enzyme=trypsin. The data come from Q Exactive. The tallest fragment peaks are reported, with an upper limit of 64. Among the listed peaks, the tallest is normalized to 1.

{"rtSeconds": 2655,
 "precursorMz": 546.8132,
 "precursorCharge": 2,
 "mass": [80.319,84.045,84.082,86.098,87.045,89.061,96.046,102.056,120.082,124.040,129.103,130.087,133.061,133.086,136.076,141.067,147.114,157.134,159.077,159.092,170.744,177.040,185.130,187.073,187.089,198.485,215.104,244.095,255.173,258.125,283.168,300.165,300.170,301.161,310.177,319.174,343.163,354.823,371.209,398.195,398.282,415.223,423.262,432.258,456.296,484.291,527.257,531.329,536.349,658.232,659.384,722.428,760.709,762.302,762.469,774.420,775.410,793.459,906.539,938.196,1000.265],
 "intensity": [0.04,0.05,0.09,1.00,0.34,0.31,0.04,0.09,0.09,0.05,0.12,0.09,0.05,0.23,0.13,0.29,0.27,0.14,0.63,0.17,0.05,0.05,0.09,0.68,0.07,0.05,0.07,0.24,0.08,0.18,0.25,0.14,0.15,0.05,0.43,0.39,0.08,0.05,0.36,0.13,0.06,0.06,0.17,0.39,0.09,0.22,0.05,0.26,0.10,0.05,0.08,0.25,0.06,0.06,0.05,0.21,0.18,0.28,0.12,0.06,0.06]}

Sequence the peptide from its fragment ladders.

From precursor m/z 546.8132 and charge 2+, the neutral mass comes to 1091.612 Da.

Stepping through the y ions from the C-terminus, beginning from water plus a proton (19.018):
y1 147.114: +128.096 = K
y2 310.177: +163.063 = Y
y3 423.262: +113.085 = L/I
y4 536.349: +113.087 = L/I
y5 722.428: +186.079 = W
y6 793.459: +71.031 = A
y7 906.539: +113.080 = L/I
The whole peptide (MH+) lies 186.08 above the last y ion, matching perhaps W, or A + D, or E + G (order unknown)

What the steps support is [gap 186.08]LAWLLYK; they leave the rest open. L is written for L/I.

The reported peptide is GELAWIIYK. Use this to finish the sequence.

186.08: GE, 186.064 by calculation
The whole peptide comes to 1091.602 Da, against 1091.612 measured.

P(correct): 99%
Peak identities: y1 (147.114); y2 (310.177); y3 (423.262); y4 (536.349); y5 (722.428); y6 (793.459); y7 (906.539); b2 (187.073); y1-H2O (129.103); y1-NH3 (130.087); a2 (159.077); int LA-CO (157.134); int LA (185.130); int AW (258.125); int WI (300.170); int LAW (371.209); int LAWI (484.291); E-H2O immonium (84.045); K-NH3 immonium (84.082); L/I immonium (86.098); E immonium (102.056); Y immonium (136.076); W immonium (159.092)